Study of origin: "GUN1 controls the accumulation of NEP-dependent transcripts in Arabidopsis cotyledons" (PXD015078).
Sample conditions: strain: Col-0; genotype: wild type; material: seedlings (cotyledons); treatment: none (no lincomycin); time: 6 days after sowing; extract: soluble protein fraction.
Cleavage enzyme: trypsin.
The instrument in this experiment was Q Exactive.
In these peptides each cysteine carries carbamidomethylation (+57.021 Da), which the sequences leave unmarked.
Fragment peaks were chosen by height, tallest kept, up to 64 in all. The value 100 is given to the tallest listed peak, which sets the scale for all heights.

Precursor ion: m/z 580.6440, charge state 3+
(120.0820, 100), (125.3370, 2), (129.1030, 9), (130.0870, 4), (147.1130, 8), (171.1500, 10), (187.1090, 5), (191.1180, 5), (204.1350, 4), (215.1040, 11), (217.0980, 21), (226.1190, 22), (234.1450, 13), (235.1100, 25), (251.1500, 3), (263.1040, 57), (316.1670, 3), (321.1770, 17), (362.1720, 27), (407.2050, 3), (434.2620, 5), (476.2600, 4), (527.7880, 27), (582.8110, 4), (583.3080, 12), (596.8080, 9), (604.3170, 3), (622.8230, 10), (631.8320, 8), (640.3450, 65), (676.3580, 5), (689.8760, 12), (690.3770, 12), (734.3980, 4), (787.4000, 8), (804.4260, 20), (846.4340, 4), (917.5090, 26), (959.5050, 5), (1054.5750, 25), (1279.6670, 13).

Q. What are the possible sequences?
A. FDVVPQHIQNQLSSK
Match confidence: very strong
Competing matches: -

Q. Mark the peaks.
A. imm F 120.0820 | y11++ 640.3450 | b2+ 263.1040 | y9++ 527.7880 | b3+ 362.1720 | y8+ 917.5090 | y9+ 1054.5750 | a2+ 235.1100 | int. PQ 226.1190 | y7+ 804.4260 | y3+ 321.1770 | y11+ 1279.6670 | y2+ 234.1450 | y12++ isotope 690.3770 | y12++ 689.8760 | y10-NH3++ 583.3080 | int. DV 215.1040 | y1-H2O+ 129.1030 | y7-NH3+ 787.4000 | y1+ 147.1130 | y11-NH3++ 631.8320 | y6+ 676.3580 | y4+ 434.2620 | int. DV-CO 187.1090 | int. PQHI 476.2600 | y10-H2O++ 582.8110 | y1-NH3+ 130.0870 | int. HI 251.1500

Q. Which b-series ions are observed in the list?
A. b2 and b3.

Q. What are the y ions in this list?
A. y1, y2, y3, y4, y6, y7, y8, y9, y11 and y12.